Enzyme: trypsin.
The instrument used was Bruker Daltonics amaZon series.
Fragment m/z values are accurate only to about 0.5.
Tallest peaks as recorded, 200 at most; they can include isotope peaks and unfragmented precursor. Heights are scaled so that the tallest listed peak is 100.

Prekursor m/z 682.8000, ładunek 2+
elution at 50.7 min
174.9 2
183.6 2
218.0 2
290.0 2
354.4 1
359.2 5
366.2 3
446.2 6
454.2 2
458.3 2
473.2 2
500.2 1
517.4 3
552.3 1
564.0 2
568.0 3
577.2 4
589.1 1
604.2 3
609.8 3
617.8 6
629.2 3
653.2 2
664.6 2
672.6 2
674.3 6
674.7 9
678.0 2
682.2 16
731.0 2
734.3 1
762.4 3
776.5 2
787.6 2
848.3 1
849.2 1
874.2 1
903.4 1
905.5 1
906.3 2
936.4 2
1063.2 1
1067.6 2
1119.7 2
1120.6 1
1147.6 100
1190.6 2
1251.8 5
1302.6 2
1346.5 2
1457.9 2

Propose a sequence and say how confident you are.
GC[Carbamidomethyl]PNC[Carbamidomethyl]C[Carbamidomethyl]VASIAR
ID confidence: 0.99

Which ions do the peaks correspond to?
359.2 y3, 446.2 y4, 517.4 y5, 674.7 prec-NH3++, 1147.6 y10

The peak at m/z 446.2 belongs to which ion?
The m/z 446.2 peak is y4, meaning the last 4 residues (SIAR), charge 1+.